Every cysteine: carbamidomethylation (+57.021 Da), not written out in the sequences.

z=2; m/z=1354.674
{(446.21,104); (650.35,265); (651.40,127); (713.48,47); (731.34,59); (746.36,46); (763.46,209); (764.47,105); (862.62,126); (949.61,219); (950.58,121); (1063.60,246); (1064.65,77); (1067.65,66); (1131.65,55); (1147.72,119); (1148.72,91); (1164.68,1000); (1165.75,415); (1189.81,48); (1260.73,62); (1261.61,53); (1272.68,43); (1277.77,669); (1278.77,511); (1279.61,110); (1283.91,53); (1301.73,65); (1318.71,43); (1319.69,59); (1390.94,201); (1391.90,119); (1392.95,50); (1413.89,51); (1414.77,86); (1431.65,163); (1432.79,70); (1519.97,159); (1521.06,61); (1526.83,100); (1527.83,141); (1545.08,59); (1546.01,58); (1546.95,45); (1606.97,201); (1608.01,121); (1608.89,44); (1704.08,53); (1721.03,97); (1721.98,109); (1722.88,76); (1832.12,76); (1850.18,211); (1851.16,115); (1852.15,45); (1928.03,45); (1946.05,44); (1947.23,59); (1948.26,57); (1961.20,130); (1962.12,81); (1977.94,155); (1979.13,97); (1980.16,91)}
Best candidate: NSLDSTIQENSEIITNSVLGFNGQK [99%]
Calculated mass: 2707.3301 Da
Intensity explained: 86%
Backbone bonds with an ion: 14 of 24
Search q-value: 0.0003
Taxon: Mesomycoplasma hyopneumoniae
Precursor neutral mass: 2707.333 Da
Order taken from the database: N1-I7, G20-F21, N22-K25
Fragment ions:
{(446.21,104) y4; (650.35,265) y6; (651.40,127) y6 iso1; (713.48,47) b7-H2O; (731.34,59) b7; (746.36,46) y7-NH3; (763.46,209) y7; (764.47,105) y7 iso1; (862.62,126) y8; (949.61,219) y9; (950.58,121) y9 iso1; (1063.60,246) y10; (1064.65,77) y10 iso1; (1067.65,66) ?; (1131.65,55) ?; (1147.72,119) y11-NH3; (1148.72,91) y11-NH3 iso1; (1164.68,1000) y11; (1165.75,415) y11 iso1; (1189.81,48) ?; (1260.73,62) y12-NH3; (1261.61,53) y12-NH3 iso1; (1272.68,43) ?; (1277.77,669) y12; (1278.77,511) y12 iso1; (1279.61,110) ?; (1283.91,53) ?; (1301.73,65) b12-NH3; (1318.71,43) b12; (1319.69,59) ?; (1390.94,201) y13; (1391.90,119) y13 iso1; (1392.95,50) ?; (1413.89,51) b13-H2O; (1414.77,86) b13-NH3; (1431.65,163) b13; (1432.79,70) b13 iso1; (1519.97,159) y14; (1521.06,61) y14 iso1; (1526.83,100) b14-H2O; (1527.83,141) b14-NH3; (1545.08,59) ?; (1546.01,58) ?; (1546.95,45) ?; (1606.97,201) y15; (1608.01,121) y15 iso1; (1608.89,44) ?; (1704.08,53) y16-NH3; (1721.03,97) y16; (1721.98,109) y16 iso1; (1722.88,76) ?; (1832.12,76) y17-H2O; (1850.18,211) y17; (1851.16,115) y17 iso1; (1852.15,45) ?; (1928.03,45) b18-H2O; (1946.05,44) b18; (1947.23,59) b18 iso1; (1948.26,57) ?; (1961.20,130) ?; (1962.12,81) ?; (1977.94,155) y18; (1979.13,97) y18 iso1; (1980.16,91) ?}

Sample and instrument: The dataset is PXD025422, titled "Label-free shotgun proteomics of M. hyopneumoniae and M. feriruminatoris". The study covers Mesomycoplasma hyopneumoniae 232 and Mycoplasma feriruminatoris. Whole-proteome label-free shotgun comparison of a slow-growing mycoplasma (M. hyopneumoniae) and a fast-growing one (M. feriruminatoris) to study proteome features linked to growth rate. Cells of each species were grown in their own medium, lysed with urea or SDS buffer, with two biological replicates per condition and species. The sample: strain: 232; material: cells; medium: Hayflick medium without glucose with 0.5% sodium pyruvate; time: 48 h growth. The proteins had been digested by trypsin. MS/MS on LTQ Orbitrap Velos, fragmentation by CID. Expect fragment mass errors of up to 0.5 m/z.